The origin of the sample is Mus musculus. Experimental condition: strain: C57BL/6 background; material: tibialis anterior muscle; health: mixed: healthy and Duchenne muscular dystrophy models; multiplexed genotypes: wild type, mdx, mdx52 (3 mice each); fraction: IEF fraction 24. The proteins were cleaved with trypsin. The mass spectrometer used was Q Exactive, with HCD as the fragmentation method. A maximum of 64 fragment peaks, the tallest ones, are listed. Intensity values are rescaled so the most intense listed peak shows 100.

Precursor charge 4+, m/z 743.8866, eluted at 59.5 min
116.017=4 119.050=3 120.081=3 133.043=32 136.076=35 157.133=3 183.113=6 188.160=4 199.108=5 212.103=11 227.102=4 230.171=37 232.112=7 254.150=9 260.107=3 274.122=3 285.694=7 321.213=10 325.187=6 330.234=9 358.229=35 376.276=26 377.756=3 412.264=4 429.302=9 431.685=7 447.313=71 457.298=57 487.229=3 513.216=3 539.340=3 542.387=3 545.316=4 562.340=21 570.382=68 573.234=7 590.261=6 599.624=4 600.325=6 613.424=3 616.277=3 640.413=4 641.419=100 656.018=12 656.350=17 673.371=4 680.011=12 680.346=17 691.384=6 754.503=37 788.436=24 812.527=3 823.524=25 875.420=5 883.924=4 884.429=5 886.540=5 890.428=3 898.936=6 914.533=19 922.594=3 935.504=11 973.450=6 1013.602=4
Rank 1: [TMT6plex]-QVLALC[Carbamidomethyl]VYPNLLSSPDFPEDAK[TMT6plex] with a calcium ion in place of two protons (+37.947 Da); the site is not settled - 0.90
Taxon: Mus musculus
Measured neutral mass: 2971.517 Da
What each peak is:
116.017=4 [none] 119.050=3 [none] 120.081=3 [imm(F)] 133.043=32 [imm(C(cam))] 136.076=35 [imm(Y)] 157.133=3 [none] 183.113=6 [none] 188.160=4 [none] 199.108=5 [int PE-CO] 212.103=11 [int PN] 227.102=4 [int PE] 230.171=37 [intact tag] 232.112=7 [int C[Carbamidomethyl]V-CO] 254.150=9 [none] 260.107=3 [int C[Carbamidomethyl]V] 274.122=3 [int LC[Carbamidomethyl]] 285.694=7 [none] 321.213=10 [none] 325.187=6 [int PNL] 330.234=9 [a1] 358.229=35 [b1] 376.276=26 [y1] 377.756=3 [none] 412.264=4 [none] 429.302=9 [a2] 431.685=7 [none] 447.313=71 [y2] 457.298=57 [b2] 487.229=3 [none] 513.216=3 [none] 539.340=3 [none] 542.387=3 [a3] 545.316=4 [y3-NH3] 562.340=21 [y3] 570.382=68 [b3] 573.234=7 [none] 590.261=6 [none] 599.624=4 [none] 600.325=6 [none] 613.424=3 [a4] 616.277=3 [none] 640.413=4 [none] 641.419=100 [b4] 656.018=12 [none] 656.350=17 [none] 673.371=4 [y4-H2O] 680.011=12 [none] 680.346=17 [none] 691.384=6 [y4] 754.503=37 [b5] 788.436=24 [y5] 812.527=3 [none] 823.524=25 [none] 875.420=5 [none] 883.924=4 [none] 884.429=5 [none] 886.540=5 [a6] 890.428=3 [y14-NH3²⁺] 898.936=6 [y14²⁺] 914.533=19 [b6] 922.594=3 [none] 935.504=11 [y6] 973.450=6 [none] 1013.602=4 [b7]